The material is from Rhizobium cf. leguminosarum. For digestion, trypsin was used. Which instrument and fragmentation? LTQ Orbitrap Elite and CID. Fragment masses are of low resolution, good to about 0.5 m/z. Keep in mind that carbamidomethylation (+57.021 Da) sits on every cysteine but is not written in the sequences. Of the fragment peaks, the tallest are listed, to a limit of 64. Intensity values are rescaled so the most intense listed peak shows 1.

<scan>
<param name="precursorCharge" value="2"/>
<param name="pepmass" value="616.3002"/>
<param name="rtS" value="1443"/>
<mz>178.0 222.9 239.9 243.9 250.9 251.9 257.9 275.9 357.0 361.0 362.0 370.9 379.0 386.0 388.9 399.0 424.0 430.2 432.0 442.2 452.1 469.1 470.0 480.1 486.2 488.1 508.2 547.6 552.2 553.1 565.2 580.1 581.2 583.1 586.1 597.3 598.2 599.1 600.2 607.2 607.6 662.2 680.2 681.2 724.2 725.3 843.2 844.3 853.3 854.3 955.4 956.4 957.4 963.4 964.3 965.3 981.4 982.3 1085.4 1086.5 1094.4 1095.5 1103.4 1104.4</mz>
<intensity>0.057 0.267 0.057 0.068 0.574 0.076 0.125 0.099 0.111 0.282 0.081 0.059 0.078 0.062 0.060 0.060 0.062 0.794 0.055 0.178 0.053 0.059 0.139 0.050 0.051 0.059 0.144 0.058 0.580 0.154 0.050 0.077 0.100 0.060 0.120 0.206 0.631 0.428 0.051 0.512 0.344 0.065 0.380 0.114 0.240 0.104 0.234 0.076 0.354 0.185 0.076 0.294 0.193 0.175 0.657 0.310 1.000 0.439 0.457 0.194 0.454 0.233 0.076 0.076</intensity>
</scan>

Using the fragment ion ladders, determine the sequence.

The precursor's neutral mass is 1230.586 Da, given m/z 616.3002 and charge 2+.

We read the y series from the C-terminus, starting from water plus a proton (19.018):
y2 275.9: +256.9 = a gap that could be A + W, or C(+57.02) + P, or E + K/Q, or R + T
y4 552.2: +276.3 = a gap that could be E + F, or E + M(+15.99), or L/I + Y
y6 724.2: +172.0 = a gap that could be A + T, or D + G
y7 853.3: +129.1 = E
y8 981.4: +128.1 = K/Q
y9 1094.4: +113.0 = L/I
From the end of the y ladder to the whole peptide (MH+): 137.2 = H

b-ion ladder, read starting at the N-terminus, from a single proton (1.007):
b2 250.9: +249.9 = a gap that could be H + L/I, or S + Y
b3 379.0: +128.1 = K/Q
b4 508.2: +129.2 = E
b5 565.2: +57.0 = G
b6 680.2: +115.0 = D
b7 843.2: +163.0 = Y
b8 956.4: +113.2 = L/I
b9 1085.4: +129.0 = E
Step from the last b ion to MH+ less water: 128.2 = K/Q

Spectrum assigned to HLQEGDYIEK (calc. 1230.588 Da). The ladders do not distinguish L from I or K from Q.

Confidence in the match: 99%
Fragment annotation: 222.9 a2, 250.9 b2, 275.9 y2, 361.0 b3-H2O, 379.0 b3, 480.1 a4, 508.2 b4, 547.6 y9++, 552.2 y4, 553.1 y4 iso1, 565.2 b5, 607.2 precursor-H2O++, 662.2 b6-H2O, 680.2 b6, 681.2 b6 iso1, 724.2 y6, 725.3 y6 iso1, 843.2 b7, 844.3 b7 iso1, 853.3 y7, 854.3 y7 iso1, 956.4 b8, 957.4 b8 iso1, 963.4 y8-H2O, 964.3 y8-NH3, 965.3 y8-NH3 iso1, 981.4 y8, 982.3 y8 iso1, 1085.4 b9, 1086.5 b9 iso1, 1094.4 y9, 1095.5 y9 iso1